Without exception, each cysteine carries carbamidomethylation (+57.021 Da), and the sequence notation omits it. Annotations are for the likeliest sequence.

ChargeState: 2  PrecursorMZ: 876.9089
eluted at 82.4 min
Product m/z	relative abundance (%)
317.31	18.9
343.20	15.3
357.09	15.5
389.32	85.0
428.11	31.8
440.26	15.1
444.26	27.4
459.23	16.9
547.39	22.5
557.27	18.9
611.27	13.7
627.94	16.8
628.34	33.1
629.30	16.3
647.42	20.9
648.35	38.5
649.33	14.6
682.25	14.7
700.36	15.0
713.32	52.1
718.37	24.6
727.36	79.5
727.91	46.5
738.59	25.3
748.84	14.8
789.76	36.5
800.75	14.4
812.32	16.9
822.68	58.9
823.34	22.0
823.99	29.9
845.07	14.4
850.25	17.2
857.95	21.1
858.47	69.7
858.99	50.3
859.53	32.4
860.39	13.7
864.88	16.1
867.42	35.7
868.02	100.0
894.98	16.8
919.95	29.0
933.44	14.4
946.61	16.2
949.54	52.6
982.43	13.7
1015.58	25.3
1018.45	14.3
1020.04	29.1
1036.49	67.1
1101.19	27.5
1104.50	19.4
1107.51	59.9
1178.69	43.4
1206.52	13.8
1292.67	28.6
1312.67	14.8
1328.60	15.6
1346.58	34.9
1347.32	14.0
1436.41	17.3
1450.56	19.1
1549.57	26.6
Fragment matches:
317.31	y3 +LGK
547.39	y5 +MV
949.54	y8 +SEW
1036.49	y9 +S
1107.51	y10 +A
1178.69	y11 +A
1292.67	y12 +N
1450.56	y14 +GT
789.76	y15++ +Q
1206.52	b12
1549.57	b15 +MVL
1018.45	y9-H2O
343.20	b4-NH3
444.26	b5-NH3
557.27	b6-H2O
628.34	b7-H2O
700.36	b8-NH3
868.02	prec-H2O++
ID: SSQGTNAASSEWMVLGK
Confidence in the match: firm, 99%
Modifications: none
Monoisotopic mass: 1751.8148 Da
Precursor error: -6.6 ppm
Matched intensity: 33%
Cleavages seen: 10 of 16
Source protein: Nucleoside diphosphate kinase-like domain-containing protein (AB1Y20_010493, A0AB34ISE4)
Protein positions: 644-660
Order not fixed by the main ion series: G4-T5, S10-W12, M13-V14, G16-K17

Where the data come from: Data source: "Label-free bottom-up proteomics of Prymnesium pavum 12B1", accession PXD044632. In terms of species, the sample is from Prymnesium parvum. Conditions of this sample: strain: 12B1; material: lyophilized cell pellet; extract: tryptic peptides (urea/SDS lysate). Digestion protease: trypsin. How were the spectra acquired? On Orbitrap Fusion, using CID. Fragments were measured at unit resolution, so match them within 0.5 m/z.